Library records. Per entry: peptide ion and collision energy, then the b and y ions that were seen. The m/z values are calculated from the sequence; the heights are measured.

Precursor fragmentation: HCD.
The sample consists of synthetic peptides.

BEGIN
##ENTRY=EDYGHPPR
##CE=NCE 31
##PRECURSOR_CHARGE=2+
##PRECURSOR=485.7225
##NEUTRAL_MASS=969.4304
| mass | Int. | Annotation |
| :--- | :--- | :--- |
| 175.119 | 153 | y1 |
| 245.077 | 85 | b2 |
| 253.645 | 134 | y4++ |
| 272.172 | 94 | y2 |
| 282.156 | 63 | y5++ |
| 363.688 | 272 | y6++ |
| 369.224 | 999 | y3 |
| 421.201 | 82 | y7++ |
| 506.283 | 102 | y4 |
| 563.305 | 147 | y5 |
| 602.221 | 134 | b5 |
| 726.368 | 108 | y6 |
END

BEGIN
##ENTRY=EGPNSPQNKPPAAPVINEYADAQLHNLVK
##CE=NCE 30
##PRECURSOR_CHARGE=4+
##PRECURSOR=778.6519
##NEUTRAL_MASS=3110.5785
| mass | Int. | Annotation |
| :--- | :--- | :--- |
| 147.113 | 207 | y1 |
| 187.071 | 46 | b2 |
| 246.181 | 123 | y2 |
| 305.687 | 37 | y5++ |
| 359.265 | 50 | y3 |
| 398.167 | 58 | b4 |
| 461.777 | 138 | y8++ |
| 473.308 | 219 | y4 |
| 485.199 | 121 | b5 |
| 519.291 | 90 | y9++ |
| 525.254 | 65 | b10++ |
| 554.809 | 126 | y10++ |
| 608.660 | 527 | y16+++ |
| 610.367 | 234 | y5 |
| 632.339 | 85 | y17+++ |
| 636.341 | 176 | y11++ |
| 644.818 | 100 | b13++ |
| 688.369 | 123 | y19+++ |
| 693.344 | 46 | b14++ |
| 700.862 | 123 | y12++ |
| 710.310 | 44 | b7 |
| 720.720 | 447 | y20+++ |
| 723.451 | 167 | y6 |
| 742.878 | 94 | b15++ |
| 757.884 | 285 | y13++ |
| 799.420 | 52 | b16++ |
| 814.426 | 351 | y14++ |
| 851.510 | 143 | y7 |
| 863.960 | 85 | y15++ |
| 876.470 | 524 | y24+++ |
| 905.480 | 130 | y25+++ |
| 912.486 | 999 | y16++ |
| 920.963 | 105 | b18++ |
| 922.547 | 217 | y8 |
| 943.495 | 69 | y26+++ |
| 948.005 | 185 | y17++ |
| 952.448 | 111 | b9 |
| 983.523 | 105 | y18++ |
| 1032.050 | 424 | y19++ |
| 1037.574 | 302 | y9 |
| 1080.576 | 612 | y20++ |
| 1108.611 | 307 | y10 |
| 1271.674 | 254 | y11 |
| 1288.628 | 102 | b13 |
| 1400.717 | 76 | y12 |
| 1514.760 | 106 | y13 |
END

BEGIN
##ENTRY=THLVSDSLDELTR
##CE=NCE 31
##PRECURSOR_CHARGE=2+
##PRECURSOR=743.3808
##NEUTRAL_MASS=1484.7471
| mass | Int. | Annotation |
| :--- | :--- | :--- |
| 175.119 | 44 | y1 |
| 239.114 | 999 | b2 |
| 276.167 | 14 | y2 |
| 352.198 | 745 | b3 |
| 389.251 | 37 | y3 |
| 451.266 | 167 | b4 |
| 518.293 | 117 | y4 |
| 538.298 | 22 | b5 |
| 633.320 | 37 | y5 |
| 653.325 | 28 | b6 |
| 692.857 | 158 | y12++ |
| 740.357 | 12 | b7 |
| 746.404 | 27 | y6 |
| 833.436 | 180 | y7 |
| 853.441 | 3 | b8 |
| 948.463 | 115 | y8 |
| 968.468 | 18 | b9 |
| 1035.495 | 561 | y9 |
| 1097.511 | 12 | b10 |
| 1134.564 | 614 | y10 |
| 1210.595 | 8 | b11 |
| 1247.648 | 656 | y11 |
END

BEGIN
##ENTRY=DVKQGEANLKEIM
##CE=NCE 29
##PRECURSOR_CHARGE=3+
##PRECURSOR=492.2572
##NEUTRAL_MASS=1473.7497
| mass | Int. | Annotation |
| :--- | :--- | :--- |
| 150.058 | 999 | y1 |
| 215.103 | 205 | b2 |
| 263.142 | 68 | y2 |
| 317.186 | 13 | y5++ |
| 329.164 | 65 | b6++ |
| 343.198 | 27 | b3 |
| 364.682 | 21 | b7++ |
| 374.207 | 19 | y6++ |
| 409.726 | 12 | y7++ |
| 421.704 | 22 | b8++ |
| 471.256 | 75 | b4 |
| 520.280 | 238 | y4 |
| 528.278 | 61 | b5 |
| 542.293 | 79 | b10++ |
| 606.815 | 599 | b11++ |
| 630.834 | 249 | y11++ |
| 633.364 | 148 | y5 |
| 657.320 | 179 | b6 |
| 663.357 | 213 | b12++ |
| 728.357 | 61 | b7 |
| 747.407 | 124 | y6 |
| 818.444 | 63 | y7 |
| 842.400 | 83 | b8 |
| 955.484 | 86 | b9 |
END

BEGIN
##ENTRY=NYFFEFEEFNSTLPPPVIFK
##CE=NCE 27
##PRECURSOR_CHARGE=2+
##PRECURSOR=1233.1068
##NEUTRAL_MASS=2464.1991
| mass | Int. | Annotation |
| :--- | :--- | :--- |
| 147.113 | 20 | y1 |
| 278.114 | 77 | b2 |
| 294.181 | 57 | y2 |
| 407.265 | 94 | y3 |
| 425.182 | 186 | b3 |
| 572.250 | 33 | b4 |
| 603.386 | 52 | y5 |
| 700.439 | 128 | y6 |
| 701.293 | 61 | b5 |
| 797.492 | 999 | y7 |
| 848.361 | 35 | b6 |
| 910.576 | 75 | y8 |
| 977.404 | 38 | b7 |
| 1011.624 | 38 | y9 |
| 1106.447 | 51 | b8 |
| 1212.699 | 74 | y11 |
| 1253.515 | 27 | b9 |
| 1359.767 | 69 | y12 |
| 1367.558 | 15 | b10 |
| 1454.590 | 11 | b11 |
| 1488.810 | 44 | y13 |
| 1617.852 | 37 | y14 |
| 1764.921 | 41 | y15 |
| 1893.963 | 16 | y16 |
END

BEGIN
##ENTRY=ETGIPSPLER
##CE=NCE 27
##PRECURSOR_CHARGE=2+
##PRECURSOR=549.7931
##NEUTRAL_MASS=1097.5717
| mass | Int. | Annotation |
| :--- | :--- | :--- |
| 175.119 | 9 | y1 |
| 231.098 | 27 | b2 |
| 288.119 | 143 | b3 |
| 304.162 | 1 | y2 |
| 349.695 | 109 | y6++ |
| 401.203 | 54 | b4 |
| 406.237 | 4 | y7++ |
| 498.256 | 1 | b5 |
| 514.298 | 33 | y4 |
| 601.330 | 22 | y5 |
| 698.383 | 999 | y6 |
| 811.467 | 6 | y7 |
| 868.489 | 57 | y8 |
| 969.536 | 1 | y9 |
END

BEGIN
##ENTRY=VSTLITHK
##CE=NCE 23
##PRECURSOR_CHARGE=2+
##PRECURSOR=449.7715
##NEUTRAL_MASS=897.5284
| mass | Int. | Annotation |
| :--- | :--- | :--- |
| 147.113 | 216 | y1 |
| 187.108 | 529 | b2 |
| 284.172 | 60 | y2 |
| 288.155 | 75 | b3 |
| 356.721 | 595 | y6++ |
| 385.219 | 208 | y3 |
| 400.237 | 544 | y7++ |
| 401.239 | 91 | b4 |
| 498.303 | 415 | y4 |
| 514.324 | 26 | b5 |
| 611.388 | 324 | y5 |
| 712.435 | 999 | y6 |
| 752.430 | 63 | b7 |
| 799.467 | 697 | y7 |
END

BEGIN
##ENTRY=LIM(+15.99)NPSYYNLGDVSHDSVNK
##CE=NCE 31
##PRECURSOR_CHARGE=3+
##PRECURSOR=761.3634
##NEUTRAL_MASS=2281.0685
| mass | Int. | Annotation |
| :--- | :--- | :--- |
| 147.113 | 107 | y1 |
| 227.175 | 391 | b2 |
| 261.156 | 250 | y2 |
| 350.175 | 21 | y6++ |
| 360.224 | 51 | y3 |
| 374.211 | 436 | b3 |
| 393.691 | 81 | y7++ |
| 443.225 | 110 | y8++ |
| 447.256 | 188 | y4 |
| 488.254 | 114 | b4 |
| 500.738 | 20 | y9++ |
| 529.249 | 72 | y10++ |
| 562.283 | 147 | y5 |
| 585.791 | 79 | y11++ |
| 642.813 | 66 | y12++ |
| 672.339 | 21 | b6 |
| 699.342 | 157 | y6 |
| 724.344 | 228 | y13++ |
| 786.374 | 337 | y7 |
| 805.876 | 146 | y14++ |
| 835.402 | 71 | b7 |
| 849.392 | 176 | y15++ |
| 885.442 | 239 | y8 |
| 897.918 | 999 | y16++ |
| 954.940 | 202 | y17++ |
| 1000.469 | 123 | y9 |
| 1028.458 | 142 | y18++ |
| 1057.491 | 626 | y10 |
| 1112.508 | 26 | b9 |
| 1170.575 | 185 | y11 |
| 1284.618 | 193 | y12 |
| 1447.681 | 122 | y13 |
END